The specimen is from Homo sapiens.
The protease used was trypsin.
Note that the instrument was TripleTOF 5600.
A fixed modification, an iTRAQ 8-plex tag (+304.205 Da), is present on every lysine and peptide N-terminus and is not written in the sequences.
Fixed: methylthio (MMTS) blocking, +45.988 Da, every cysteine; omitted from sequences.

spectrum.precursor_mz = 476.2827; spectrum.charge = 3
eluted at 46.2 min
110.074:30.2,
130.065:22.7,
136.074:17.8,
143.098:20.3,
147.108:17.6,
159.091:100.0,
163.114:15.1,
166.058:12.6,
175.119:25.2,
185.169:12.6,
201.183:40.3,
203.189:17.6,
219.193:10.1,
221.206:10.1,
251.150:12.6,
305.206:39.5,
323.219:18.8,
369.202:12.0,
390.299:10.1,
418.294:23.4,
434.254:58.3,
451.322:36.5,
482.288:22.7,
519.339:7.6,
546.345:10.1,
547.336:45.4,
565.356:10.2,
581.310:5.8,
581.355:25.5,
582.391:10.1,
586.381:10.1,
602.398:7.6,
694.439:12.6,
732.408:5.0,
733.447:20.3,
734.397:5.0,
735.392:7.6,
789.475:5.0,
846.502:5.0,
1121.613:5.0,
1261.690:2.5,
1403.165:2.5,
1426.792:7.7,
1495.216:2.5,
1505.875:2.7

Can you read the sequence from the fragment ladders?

The precursor has m/z 476.2827 and charge 3+, which gives a neutral mass of 1425.826 Da.

From a start of water plus a proton (19.018), the y ions read from the C-terminal end:
y1 175.119: +156.101 = R
y3 369.202: +194.083 = maybe G + H; order not shown
y4 482.288: +113.086 = L/I
y5 581.355: +99.067 = V
y6 694.439: +113.084 = L/I
Difference between MH+ and the last y ion: 732.39 = a gap, not read here

The b series goes from the N-terminus, and its starting value is a proton (1.007):
b1 434.254: +433.247 = E with the terminal +304.21
b2 547.336: +113.082 = L/I
b4 846.502: +299.166 = maybe L/I + W; order not shown

b 547.336 plus y 694.439 differs from the neutral mass plus two protons by 186.07 = W

So far the sequence reads ELWLVL{194.083}R, with masses in place of the unread parts. I and L are not distinguished.

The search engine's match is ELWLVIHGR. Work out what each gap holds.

HG accounts for the 194.083 gap (calc. 194.080).
Peptide mass: 1425.840 Da (calculated).

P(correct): 90%
Peak labels: y1 (175.119); y3 (369.202); y4 (482.288); y5 (581.355); y6 (694.439); b1 (434.254); b2 (547.336); b4 (846.502); a2 (519.339); IH internal (251.150); imm H (110.074); imm W (159.091)